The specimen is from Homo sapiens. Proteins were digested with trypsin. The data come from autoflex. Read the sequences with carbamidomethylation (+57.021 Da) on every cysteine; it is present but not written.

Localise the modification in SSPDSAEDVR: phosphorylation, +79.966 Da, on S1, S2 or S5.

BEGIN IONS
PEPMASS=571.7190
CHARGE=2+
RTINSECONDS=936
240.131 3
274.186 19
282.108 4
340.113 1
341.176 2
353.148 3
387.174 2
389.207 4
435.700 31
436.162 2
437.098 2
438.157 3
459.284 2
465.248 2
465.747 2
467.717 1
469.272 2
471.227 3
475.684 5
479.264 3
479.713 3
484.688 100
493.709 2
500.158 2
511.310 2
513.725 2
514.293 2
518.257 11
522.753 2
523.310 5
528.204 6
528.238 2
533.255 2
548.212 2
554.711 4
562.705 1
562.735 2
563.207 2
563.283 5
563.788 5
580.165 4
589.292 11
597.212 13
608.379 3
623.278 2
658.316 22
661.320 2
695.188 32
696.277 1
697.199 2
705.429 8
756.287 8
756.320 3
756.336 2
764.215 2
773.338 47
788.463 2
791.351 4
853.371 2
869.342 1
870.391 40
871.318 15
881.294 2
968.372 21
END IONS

Compatible with y8^2 at 484.688, y7 at 871.318 and y8 at 968.372: S5. Not compatible: S2. Fits S5, not S1: y8^2 at 484.688, y7 at 871.318 and y8 at 968.372. The modification is on S5: SSPDS(ph)AEDVR.

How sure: 99%
Fragment assignments:
mz,ion
274.19,y2
518.26,y4
589.29,y5
756.29,y6
871.32,y7
436.16,y7^2
968.37,y8
484.69,y8^2
528.20,y9^2
658.32,y6-H3PO4
773.34,y7-H3PO4
387.17,y7-H3PO4^2
870.39,y8-H3PO4
435.70,y8-H3PO4^2
475.68,y8-H2O^2
563.21,prec-NH3^2
580.17,internal-PDS(ph)AE
695.19,internal-PDS(ph)AED